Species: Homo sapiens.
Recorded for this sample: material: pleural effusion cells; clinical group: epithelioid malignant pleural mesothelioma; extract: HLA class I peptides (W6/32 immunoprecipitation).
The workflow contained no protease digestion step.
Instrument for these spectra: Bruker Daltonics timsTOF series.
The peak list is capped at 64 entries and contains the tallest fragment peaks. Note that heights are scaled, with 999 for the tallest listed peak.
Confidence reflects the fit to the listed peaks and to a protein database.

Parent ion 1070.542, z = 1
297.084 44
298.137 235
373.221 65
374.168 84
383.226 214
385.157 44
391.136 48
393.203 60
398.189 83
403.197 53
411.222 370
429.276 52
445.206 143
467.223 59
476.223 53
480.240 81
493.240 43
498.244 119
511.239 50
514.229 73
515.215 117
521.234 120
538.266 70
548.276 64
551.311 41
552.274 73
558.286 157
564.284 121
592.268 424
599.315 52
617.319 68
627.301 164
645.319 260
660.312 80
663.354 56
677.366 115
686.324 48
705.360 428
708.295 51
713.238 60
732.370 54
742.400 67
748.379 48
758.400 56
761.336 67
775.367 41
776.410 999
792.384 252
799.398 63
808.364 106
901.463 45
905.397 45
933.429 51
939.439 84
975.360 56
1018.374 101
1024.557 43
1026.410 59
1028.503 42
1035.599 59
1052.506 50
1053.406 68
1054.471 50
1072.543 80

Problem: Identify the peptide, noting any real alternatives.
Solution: {"FFPEAISFI": "99%"}

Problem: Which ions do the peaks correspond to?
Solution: internal PEA 298.137; internal FPE 374.168; internal PEAI 411.222; internal FPEA 445.206; a4 493.240; internal PEAIS 498.244; b4 521.234; a5 564.284; b5 592.268; internal PEAISF 645.319; a6 677.366; b6 705.360; y7-H2O 758.400; y7 776.410; b7 792.384; b8 939.439